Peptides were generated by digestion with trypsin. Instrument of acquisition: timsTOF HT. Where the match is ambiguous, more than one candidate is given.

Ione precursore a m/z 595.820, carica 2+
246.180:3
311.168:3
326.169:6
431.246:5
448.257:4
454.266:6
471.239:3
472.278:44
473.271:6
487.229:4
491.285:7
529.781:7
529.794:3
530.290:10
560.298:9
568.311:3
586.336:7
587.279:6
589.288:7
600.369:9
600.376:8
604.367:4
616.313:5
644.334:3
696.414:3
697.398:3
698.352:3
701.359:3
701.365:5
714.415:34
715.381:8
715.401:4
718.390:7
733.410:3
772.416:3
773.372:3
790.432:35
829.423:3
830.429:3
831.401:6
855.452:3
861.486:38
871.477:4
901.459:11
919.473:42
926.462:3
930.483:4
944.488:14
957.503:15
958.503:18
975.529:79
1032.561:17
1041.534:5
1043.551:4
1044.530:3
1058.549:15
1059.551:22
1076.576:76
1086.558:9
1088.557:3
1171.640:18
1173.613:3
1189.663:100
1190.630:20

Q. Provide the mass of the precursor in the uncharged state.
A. Applying (m/z − 1.00728) × 2 yields 1189.625 Da.

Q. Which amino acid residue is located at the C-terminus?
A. Lysine, i.e. K.

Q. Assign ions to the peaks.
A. y8 919.473; y7 790.432; prec 1190.630; y9 1032.561; y8-18 901.459; y10^2+ 560.298; y4 491.285; y4-18 473.271; y5 604.367; y6-18 715.401; y7-18 772.416; y6 733.410; b10 1044.530

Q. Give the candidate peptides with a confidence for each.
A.
  ASIEGEISKEK (99%)
Likely co-fragmented peptide: ITNFNKPEVK [z=2] - y2 246.180; y4 472.278; y5 600.376; y6 714.415; b6 718.390; y7 861.486; b8 944.488; y8 975.529; b9 1043.551; y9 1076.576